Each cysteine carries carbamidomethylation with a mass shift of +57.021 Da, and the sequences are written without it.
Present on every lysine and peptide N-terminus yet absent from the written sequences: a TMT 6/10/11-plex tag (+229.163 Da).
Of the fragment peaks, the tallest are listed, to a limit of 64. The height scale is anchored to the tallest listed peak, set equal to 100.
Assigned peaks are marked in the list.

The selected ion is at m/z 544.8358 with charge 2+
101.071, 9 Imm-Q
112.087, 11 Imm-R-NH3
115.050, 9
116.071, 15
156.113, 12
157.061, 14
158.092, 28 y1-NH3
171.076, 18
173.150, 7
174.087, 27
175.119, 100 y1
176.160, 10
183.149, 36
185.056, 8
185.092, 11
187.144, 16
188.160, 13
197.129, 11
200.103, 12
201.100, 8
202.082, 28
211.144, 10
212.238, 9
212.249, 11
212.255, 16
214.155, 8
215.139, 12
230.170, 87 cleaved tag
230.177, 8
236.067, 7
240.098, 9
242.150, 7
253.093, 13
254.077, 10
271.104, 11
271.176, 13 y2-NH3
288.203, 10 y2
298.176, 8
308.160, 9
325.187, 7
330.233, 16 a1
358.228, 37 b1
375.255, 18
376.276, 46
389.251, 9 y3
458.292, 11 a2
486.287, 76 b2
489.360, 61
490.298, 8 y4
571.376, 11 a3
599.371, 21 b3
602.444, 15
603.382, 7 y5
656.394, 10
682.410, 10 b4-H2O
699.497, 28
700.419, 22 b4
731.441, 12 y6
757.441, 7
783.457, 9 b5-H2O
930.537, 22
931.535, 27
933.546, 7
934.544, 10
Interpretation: QQLTTLR
Reliability: very likely, 85%
Lower-ranked matches: QQITTLR (long shot, 15%)
Mass alone cannot separate the I and L versions.
PTMs: only the fixed ones
Mass error: +1.7 ppm
Order not shown by the fragments: none

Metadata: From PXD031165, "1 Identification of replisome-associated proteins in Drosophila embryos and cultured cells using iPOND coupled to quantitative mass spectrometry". organism=Drosophila melanogaster. Conditions of this sample: material: whole embryos; time: 3-5 h after egg laying (post-MZT); extract: iPOND streptavidin pull-down of EdU-labelled nascent chromatin; multiplexed conditions: EdU pulse and thymidine chase replicates. The proteins underwent trypsin digestion. The experiment used HCD for fragmentation.